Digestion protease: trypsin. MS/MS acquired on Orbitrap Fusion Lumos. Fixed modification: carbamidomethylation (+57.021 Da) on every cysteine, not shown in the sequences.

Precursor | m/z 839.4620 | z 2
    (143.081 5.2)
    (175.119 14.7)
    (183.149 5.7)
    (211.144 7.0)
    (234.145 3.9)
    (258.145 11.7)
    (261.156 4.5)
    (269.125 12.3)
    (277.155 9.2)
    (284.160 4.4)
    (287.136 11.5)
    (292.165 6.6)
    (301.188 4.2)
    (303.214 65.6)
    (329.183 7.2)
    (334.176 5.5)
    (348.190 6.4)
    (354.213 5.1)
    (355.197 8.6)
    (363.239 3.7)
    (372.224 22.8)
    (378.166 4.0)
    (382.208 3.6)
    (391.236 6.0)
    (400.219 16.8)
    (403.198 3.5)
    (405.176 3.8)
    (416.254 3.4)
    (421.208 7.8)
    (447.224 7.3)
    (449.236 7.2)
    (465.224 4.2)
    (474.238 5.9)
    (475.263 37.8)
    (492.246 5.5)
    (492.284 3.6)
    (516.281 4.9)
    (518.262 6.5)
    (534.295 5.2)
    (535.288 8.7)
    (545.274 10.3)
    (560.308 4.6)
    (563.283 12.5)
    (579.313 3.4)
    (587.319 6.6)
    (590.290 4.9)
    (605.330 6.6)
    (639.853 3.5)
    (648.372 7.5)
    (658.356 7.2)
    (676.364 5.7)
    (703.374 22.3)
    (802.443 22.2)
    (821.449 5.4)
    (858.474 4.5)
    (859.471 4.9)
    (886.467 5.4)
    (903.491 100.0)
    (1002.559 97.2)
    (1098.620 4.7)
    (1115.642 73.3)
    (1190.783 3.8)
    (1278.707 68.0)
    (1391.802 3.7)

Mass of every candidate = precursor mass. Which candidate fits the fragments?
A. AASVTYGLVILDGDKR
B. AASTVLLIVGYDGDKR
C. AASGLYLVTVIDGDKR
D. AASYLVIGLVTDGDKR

Selected: C, AASGLYLVTVIDGDKR. Matches among the b and y ions: 7 for A, 5 for B, 17 for C and 7 for D.

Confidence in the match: confident, 99%
Fragment assignments: 143.081 b2, 175.119 y1, 258.145 SGL internal, 269.125 b4-H2O, 277.155 LY internal, 287.136 b4, 303.214 y2, 329.183 ASGL internal, 334.176 GLY internal, 372.224 a5, 382.208 b5-H2O, 400.219 b5, 421.208 SGLY internal, 475.263 y4, 535.288 a6, 545.274 b6-H2O, 563.283 b6, 590.290 y5, 639.853 y11++, 648.372 a7, 658.356 b7-H2O, 676.364 b7, 703.374 y6, 802.443 y7, 858.474 b9-H2O, 859.471 b9-H2O isotope, 886.467 y8-NH3, 903.491 y8, 1002.559 y9, 1098.620 y10-NH3, 1115.642 y10, 1278.707 y11, 1391.802 y12